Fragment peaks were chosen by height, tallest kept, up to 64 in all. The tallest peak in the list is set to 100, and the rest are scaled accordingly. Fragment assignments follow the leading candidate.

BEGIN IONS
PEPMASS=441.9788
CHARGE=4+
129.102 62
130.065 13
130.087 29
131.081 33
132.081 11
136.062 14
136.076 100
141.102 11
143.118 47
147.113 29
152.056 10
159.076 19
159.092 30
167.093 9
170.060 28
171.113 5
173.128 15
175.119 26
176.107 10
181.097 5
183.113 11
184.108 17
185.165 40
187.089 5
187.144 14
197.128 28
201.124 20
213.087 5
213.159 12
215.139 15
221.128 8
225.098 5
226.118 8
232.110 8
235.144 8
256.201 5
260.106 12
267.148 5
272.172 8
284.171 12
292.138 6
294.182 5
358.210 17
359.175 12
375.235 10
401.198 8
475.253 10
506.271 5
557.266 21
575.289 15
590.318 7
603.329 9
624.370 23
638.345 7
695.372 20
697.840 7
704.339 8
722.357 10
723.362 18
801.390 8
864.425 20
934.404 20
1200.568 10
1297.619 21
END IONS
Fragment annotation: y1 +R = 175.119, y5 = 575.289, y6 +F = 722.357, y9 +HFH[Carbamidomethyl] = 1200.568, y10 +P = 1297.619, y11++ +P = 697.840, b2 +VL = 213.159, a2 = 185.165
What it could be:
#1 VLSAPPHFH[Carbamidomethyl]FGQTNR, 0.20
#2 VLSAPPH[Carbamidomethyl]FHFGQTNR, 0.20
The site of the modification is ambiguous.
Measured neutral mass: 1763.886 Da

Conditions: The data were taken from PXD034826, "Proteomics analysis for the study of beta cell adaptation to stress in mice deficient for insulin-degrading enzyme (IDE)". Sample: Mus musculus. Sample conditions: strain: NOD; material: pancreatic islets. Digestion was done with trypsin. Spectra were acquired on timsTOF. Processing: isotope clusters collapsed and converted to charge 1; other peaks left as measured.